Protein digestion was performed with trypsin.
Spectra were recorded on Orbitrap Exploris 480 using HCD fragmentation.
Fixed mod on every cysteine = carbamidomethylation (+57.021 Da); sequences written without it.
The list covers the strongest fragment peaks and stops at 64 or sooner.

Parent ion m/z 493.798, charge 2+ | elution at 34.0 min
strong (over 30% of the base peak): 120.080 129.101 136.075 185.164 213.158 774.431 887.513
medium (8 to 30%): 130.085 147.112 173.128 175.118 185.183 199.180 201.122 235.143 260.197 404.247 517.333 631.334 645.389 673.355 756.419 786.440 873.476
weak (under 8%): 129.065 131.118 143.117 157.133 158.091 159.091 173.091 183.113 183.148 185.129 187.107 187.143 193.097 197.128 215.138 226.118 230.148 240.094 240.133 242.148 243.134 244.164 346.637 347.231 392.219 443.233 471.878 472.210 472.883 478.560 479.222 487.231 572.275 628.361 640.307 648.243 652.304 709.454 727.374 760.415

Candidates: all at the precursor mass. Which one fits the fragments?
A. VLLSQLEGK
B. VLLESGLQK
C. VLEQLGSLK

(C)
Matched b and y ions per candidate: 4 for A, 4 for B and 9 for C.

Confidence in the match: 99%
Marked peaks:
129.101: y1-H2O
130.085: y1-NH3
147.112: y1
173.128: int SL-CO
183.113: int SL-H2O
185.164: a2
201.122: int SL
213.158: b2
215.138: int LE-CO
242.148: int QL
243.134: int LE
260.197: y2
347.231: y3
404.247: y4
517.333: y5
628.361: y6-NH3
645.389: y6
756.419: y7-H2O
774.431: y7
887.513: y8